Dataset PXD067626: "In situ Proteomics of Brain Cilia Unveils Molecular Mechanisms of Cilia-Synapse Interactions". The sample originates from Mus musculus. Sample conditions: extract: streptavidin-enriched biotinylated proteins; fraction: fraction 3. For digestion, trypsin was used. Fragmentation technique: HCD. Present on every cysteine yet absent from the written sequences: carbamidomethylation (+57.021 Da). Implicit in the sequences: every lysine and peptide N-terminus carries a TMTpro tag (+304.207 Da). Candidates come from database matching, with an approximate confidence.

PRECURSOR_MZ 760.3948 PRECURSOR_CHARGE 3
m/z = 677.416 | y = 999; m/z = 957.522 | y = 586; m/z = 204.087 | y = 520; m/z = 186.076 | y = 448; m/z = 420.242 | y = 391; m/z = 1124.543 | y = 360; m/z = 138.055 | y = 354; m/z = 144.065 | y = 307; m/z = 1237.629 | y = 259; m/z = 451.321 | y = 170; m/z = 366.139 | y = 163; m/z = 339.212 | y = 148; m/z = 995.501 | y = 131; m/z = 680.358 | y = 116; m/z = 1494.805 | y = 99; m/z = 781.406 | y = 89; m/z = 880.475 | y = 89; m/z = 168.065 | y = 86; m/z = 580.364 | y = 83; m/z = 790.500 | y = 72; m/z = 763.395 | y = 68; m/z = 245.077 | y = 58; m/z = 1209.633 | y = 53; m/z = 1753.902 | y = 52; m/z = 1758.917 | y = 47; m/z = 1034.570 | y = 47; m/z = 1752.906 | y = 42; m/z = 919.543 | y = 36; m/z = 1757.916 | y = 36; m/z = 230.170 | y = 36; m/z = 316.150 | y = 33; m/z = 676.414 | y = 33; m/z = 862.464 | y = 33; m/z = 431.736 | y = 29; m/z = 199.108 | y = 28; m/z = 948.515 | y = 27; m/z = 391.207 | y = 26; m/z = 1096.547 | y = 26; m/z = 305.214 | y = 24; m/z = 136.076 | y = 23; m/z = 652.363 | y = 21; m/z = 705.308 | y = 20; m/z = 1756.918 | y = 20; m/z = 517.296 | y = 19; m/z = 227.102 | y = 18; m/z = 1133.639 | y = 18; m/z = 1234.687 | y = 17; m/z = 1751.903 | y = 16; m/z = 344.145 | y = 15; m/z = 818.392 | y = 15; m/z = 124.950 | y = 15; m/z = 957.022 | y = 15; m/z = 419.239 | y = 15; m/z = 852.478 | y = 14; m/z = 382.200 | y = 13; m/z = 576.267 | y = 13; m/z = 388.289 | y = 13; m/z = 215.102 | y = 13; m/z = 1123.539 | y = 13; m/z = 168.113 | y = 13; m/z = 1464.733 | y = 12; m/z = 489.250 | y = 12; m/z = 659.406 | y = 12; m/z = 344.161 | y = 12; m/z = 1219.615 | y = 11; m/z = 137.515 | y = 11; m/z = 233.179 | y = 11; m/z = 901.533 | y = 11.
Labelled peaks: immonium Y = 136.076; oxonium HexNAc fragment = 138.055; oxonium HexNAc fragment = 144.065; oxonium HexNAc-2H2O = 168.065; oxonium HexNAc-H2O = 186.076; int(PE-CO) = 199.108; oxonium HexNAc = 204.087; int(VD) = 215.102; int(PE) = 227.102; int(DE) = 245.077; tag ion = 305.214; int(TVD) = 316.150; y3++ = 339.212; int(VDE) = 344.145; oxonium HexHexNAc = 366.139; b1 = 420.242; y1 = 451.321; b2 = 517.296; int(PYTVD) = 576.267; y2 = 580.364; a3 = 652.363; y3-H2O = 659.406; y3 = 677.416; b3 = 680.358; int(PYTVDE) = 705.308; b4-H2O = 763.395; b4 = 781.406; y4 = 790.500; a5 = 852.478; b5-H2O = 862.464; b5 = 880.475; y5-H2O = 901.533; y5 = 919.543; Y0++ = 957.522; b6 = 995.501; y6 = 1034.570; a7 = 1096.547; b7 = 1124.543; y7 = 1133.639; a8 = 1209.633; b8-H2O = 1219.615; y8 = 1234.687; b8 = 1237.629; y10 = 1494.805
Assignment: DPYT[+365.1322]VDEIPEK
Confidence: fairly confident, 90%
Modifications: O-linked sugar of composition HexNAc1Hex1 on T4
Molecular formula: C88[13C]14H161N15[15N]4O38
Precursor mass error: +1.1 ppm
Matched intensity: 92%
From protein: Versican core protein (Vcan, Q62059)
Residues: 698-708
Order taken from the database: none